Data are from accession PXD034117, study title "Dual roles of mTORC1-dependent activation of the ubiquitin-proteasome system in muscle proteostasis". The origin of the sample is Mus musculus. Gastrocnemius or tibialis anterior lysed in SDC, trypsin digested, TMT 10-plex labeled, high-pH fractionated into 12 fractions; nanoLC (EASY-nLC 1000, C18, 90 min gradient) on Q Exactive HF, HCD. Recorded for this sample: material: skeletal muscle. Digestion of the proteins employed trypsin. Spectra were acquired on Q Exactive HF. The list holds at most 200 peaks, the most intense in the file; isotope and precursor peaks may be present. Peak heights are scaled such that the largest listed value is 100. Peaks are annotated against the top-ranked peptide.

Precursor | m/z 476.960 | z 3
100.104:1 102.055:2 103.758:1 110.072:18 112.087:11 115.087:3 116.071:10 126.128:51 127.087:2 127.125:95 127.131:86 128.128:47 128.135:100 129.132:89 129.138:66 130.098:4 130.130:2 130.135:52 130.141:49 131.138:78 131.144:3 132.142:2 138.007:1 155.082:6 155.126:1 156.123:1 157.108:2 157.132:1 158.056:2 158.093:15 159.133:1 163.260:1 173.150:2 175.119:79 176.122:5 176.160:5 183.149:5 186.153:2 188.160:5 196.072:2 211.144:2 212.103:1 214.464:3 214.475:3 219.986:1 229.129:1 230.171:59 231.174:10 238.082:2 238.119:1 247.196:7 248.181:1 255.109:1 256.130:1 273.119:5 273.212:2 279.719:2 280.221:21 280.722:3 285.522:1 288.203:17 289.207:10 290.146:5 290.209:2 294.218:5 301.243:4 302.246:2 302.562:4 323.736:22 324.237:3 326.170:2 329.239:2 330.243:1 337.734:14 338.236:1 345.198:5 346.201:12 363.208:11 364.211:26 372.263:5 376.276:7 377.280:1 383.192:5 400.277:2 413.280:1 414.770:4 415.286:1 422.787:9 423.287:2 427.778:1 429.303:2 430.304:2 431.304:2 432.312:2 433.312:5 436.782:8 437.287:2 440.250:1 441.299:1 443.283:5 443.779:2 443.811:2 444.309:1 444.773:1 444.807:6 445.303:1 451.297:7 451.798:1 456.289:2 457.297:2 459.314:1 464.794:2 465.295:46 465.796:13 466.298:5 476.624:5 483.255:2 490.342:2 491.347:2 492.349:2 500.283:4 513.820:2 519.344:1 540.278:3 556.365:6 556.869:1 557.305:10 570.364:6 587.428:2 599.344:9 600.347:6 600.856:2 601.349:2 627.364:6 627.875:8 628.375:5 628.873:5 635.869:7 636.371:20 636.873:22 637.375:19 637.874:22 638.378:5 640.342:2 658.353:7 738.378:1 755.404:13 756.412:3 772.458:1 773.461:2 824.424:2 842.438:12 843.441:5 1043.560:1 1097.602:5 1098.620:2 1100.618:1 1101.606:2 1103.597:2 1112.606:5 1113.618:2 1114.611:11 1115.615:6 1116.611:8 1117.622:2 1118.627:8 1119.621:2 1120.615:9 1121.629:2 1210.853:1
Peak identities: 175.119 [y1], 290.146 [y2], 500.283 [y4], 557.305 [y5], 658.353 [y6], 755.404 [y7], 842.438 [y8], 587.428 [b1], 294.218 [b1^2], 337.734 [b2^2], 436.782 [b4^2], 465.295 [b5^2], 513.820 [b6^2], 570.364 [b7^2], 627.875 [b8^2], 157.108 [y1-18], 158.093 [y1-17], 273.119 [y2-17], 483.255 [y4-17], 540.278 [y5-17], 640.342 [y6-18], 738.378 [y7-17], 824.424 [y8-18], 427.778 [b4-18^2], 456.289 [b5-18^2], 238.119 [PTG-18 internal], 256.130 [PTG internal], 326.170 [PLD internal], 383.192 [GPLD internal], 112.087 [immonium R-17], 230.171 [intact tag], 126.128 [tag reporter], 127.125 [tag reporter], 127.131 [tag reporter], 128.128 [tag reporter], 128.135 [tag reporter], 129.132 [tag reporter], 129.138 [tag reporter], 130.130 [tag reporter], 130.135 [tag reporter], 130.141 [tag reporter], 131.138 [tag reporter], 131.144 [tag reporter], 132.142 [tag reporter M+1], 176.122 [y1 M+1], 231.174 [intact tag M+1], 338.236 [b2^2 M+1], 437.287 [b4^2 M+1], 465.796 [b5^2 M+1], 466.298 [b5^2 M+2], 628.375 [b8^2 M+1], 628.873 [b8^2 M+2], 756.412 [y7 M+1], 843.441 [y8 M+1]
Potential peptides:
1. (tmt)-K(tmt)SPTGPLDR (99%)
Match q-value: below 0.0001
Precursor neutral mass: 1427.858 Da